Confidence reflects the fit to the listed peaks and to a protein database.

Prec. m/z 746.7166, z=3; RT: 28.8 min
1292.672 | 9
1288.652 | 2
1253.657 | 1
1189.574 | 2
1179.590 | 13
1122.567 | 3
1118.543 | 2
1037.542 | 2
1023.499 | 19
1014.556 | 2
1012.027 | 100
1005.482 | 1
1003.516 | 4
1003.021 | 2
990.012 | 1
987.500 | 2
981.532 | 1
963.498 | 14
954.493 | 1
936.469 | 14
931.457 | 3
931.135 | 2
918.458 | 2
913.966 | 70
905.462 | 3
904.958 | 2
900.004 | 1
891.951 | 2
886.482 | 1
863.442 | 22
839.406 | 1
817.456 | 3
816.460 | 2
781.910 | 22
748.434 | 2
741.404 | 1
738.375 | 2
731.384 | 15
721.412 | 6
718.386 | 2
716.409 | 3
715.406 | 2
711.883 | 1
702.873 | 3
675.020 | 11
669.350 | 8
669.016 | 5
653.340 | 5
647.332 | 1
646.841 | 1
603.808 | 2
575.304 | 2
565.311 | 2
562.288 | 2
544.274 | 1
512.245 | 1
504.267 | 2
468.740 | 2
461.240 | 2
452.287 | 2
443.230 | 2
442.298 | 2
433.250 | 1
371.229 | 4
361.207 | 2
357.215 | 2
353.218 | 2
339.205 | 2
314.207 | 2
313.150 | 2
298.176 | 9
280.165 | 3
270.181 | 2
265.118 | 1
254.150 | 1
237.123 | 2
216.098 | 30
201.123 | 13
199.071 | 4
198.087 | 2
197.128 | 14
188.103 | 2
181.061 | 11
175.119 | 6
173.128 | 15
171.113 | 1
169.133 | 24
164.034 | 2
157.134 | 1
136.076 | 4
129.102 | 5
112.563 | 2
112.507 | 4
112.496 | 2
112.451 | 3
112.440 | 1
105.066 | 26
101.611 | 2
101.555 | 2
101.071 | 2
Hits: {"SQPVTYTGVVAMAPDRGIGYR": "very strong"}
PTMs: none
Formula: C98H156N28O30S
Calculated monoisotopic mass: 2237.1263 Da
Precursor mass error: +0.8 ppm
Share of listed intensity explained: 67%
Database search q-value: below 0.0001
Order taken from the database: S1-Q2, A11-D15, G17-Y20
Fragment ions: y1 (175.119); y5 (565.311); y6 (721.412); y6²⁺ (361.207); y11²⁺ (603.808); y12²⁺ (653.340); y13²⁺ (702.873); y14²⁺ (731.384); y15²⁺ (781.910); y16²⁺ (863.442); y17²⁺ (913.966); y18²⁺ (963.498); y19²⁺ (1012.027); y19³⁺ (675.020); b2 (216.098); b3 (313.150); y9-NH3 (987.500); y10-NH3 (1118.543); y11-NH3 (1189.574); y12-NH3 (1288.652); y17-H2O²⁺ (904.958); y18-H2O²⁺ (954.493); y19-H2O²⁺ (1003.021); y19-NH3²⁺ (1003.516); b2-H2O (198.087); b2-NH3 (199.071); b20-H2O²⁺ (1023.499); a2 (188.103); internal-PV-CO (169.133); internal-VA (171.113); internal-PV (197.128); internal-TY-CO (237.123); internal-TY (265.118); internal-VVA (270.181); internal-PVT-H2O (280.165); internal-PVT (298.176); internal-TGVV (357.215); internal-PVTY (461.240); internal-PVTYT (562.288); Imm-Q (101.071); Imm-Y (136.076); y17-H2O²⁺ iso1 (905.462)
Likely also present: TVLGVSPTYAELDK [z=2] - b2 (201.123); b3 (314.207); b4 (371.229); y4 (504.267); y5 (575.304); y8 (936.469); y10 (1122.567); y11 (1179.590); y12 (1292.672)

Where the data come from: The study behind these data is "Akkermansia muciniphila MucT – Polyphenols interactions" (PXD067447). Source organism: Akkermansia muciniphila ATCC BAA-835. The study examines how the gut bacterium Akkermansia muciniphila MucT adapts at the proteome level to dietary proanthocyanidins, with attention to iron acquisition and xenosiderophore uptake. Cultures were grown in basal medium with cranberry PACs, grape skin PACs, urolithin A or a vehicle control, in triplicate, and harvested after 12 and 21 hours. Conditions of this sample: strain: MucT (ATCC BAA-835); material: cells; medium: basal medium; treatment: vehicle control; time: 12 h. Proteolysis: trypsin. Instrument: Orbitrap Exploris 480 (fragmentation by HCD).